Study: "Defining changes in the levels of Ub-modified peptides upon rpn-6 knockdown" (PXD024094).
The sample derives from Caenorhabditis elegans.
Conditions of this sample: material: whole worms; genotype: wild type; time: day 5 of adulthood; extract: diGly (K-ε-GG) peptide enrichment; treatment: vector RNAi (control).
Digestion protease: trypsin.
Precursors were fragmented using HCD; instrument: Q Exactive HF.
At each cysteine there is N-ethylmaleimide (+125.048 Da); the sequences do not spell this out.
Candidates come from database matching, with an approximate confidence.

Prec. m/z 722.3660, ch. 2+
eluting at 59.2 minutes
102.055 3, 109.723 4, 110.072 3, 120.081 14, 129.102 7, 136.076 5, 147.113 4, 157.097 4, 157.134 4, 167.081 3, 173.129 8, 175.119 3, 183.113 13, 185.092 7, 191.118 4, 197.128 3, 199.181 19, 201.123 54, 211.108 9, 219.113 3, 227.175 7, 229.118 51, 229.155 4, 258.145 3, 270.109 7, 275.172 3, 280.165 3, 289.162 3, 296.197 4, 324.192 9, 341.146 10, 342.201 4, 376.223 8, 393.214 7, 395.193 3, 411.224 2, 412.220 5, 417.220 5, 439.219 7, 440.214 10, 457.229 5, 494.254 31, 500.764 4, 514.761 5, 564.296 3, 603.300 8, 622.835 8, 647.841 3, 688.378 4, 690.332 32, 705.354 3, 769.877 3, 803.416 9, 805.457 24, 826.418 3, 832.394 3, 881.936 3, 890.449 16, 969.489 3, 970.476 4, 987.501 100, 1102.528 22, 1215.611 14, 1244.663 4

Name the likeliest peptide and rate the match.
EVLDPSISWQNR (confident, 99%)

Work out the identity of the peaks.
| m/z | ion |
|---|---|
| 102.055 | a(1) |
| 157.097 | PS-CO internal |
| 167.081 | PS-H2O internal |
| 175.119 | y(1) |
| 185.092 | PS internal |
| 201.123 | a(2) |
| 211.108 | b(2)-H2O |
| 229.118 | b(2) |
| 289.162 | y(2) |
| 324.192 | b(3)-H2O |
| 342.201 | b(3) |
| 417.220 | y(3) |
| 439.219 | b(4)-H2O |
| 457.229 | b(4) |
| 494.254 | y(8)(2+) |
| 603.300 | y(4) |
| 690.332 | y(5) |
| 803.416 | y(6) |
| 890.449 | y(7) |
| 969.489 | y(8)-H2O |
| 970.476 | y(8)-NH3 |
| 987.501 | y(8) |
| 1102.528 | y(9) |
| 1215.611 | y(10) |

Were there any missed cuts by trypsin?
None were missed.

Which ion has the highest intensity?
m/z 987.501 is y(8): the last 8 residues (PSISWQNR), charge 1+.

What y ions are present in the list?
y1, y2, y3, y4, y5, y6, y7, y8, y9 and y10.

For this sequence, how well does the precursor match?
Error +1.4 ppm vs. calculated m/z 722.3650.